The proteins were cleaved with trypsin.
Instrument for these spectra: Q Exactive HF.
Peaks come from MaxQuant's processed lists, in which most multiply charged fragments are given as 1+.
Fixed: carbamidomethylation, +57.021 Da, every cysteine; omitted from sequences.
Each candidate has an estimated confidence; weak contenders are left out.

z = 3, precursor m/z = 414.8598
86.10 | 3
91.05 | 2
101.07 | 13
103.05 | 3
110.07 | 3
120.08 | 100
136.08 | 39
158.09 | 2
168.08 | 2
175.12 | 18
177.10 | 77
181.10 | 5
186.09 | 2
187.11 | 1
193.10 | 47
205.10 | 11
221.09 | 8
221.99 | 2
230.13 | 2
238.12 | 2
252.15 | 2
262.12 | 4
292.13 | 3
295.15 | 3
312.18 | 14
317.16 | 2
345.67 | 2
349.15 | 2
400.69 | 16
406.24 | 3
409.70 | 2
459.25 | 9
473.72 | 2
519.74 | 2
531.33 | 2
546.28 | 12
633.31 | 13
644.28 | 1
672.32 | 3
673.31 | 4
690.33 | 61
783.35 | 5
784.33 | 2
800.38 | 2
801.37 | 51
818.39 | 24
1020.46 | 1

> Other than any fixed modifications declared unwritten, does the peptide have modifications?
No modifications to list.

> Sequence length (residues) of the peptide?
Number of residues: 11.

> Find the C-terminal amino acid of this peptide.
Residue: arginine (R).

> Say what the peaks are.
Q immonium = 101.07, H immonium = 110.07, F immonium = 120.08, Y immonium = 136.08, y(1)-NH3 = 158.09, y(1) = 175.12, a(2) = 177.10, internal QG = 186.09, internal GY-CO = 193.10, b(2) = 205.10, internal GY = 221.09, y(3)^2 = 230.13, b(3) = 262.12, internal YQ = 292.13, y(2)-NH3 = 295.15, y(2) = 312.18, y(5)^2 = 317.16, y(6)^2 = 345.67, internal GYQ = 349.15, y(7)-H2O^2 = 400.69, y(7)^2 = 409.70, y(3) = 459.25, y(9)^2 = 519.74, y(4) = 546.28, y(5) = 633.31, y(6)-H2O = 672.32, y(6) = 690.33, b(8) = 784.33, y(7)-H2O = 800.38, y(7)-NH3 = 801.37, y(7) = 818.39, y(9)-H2O = 1020.46

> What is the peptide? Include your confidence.
GFGYQGSSFHR
ID confidence: very high, 99%

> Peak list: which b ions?
b2, b3 and b8.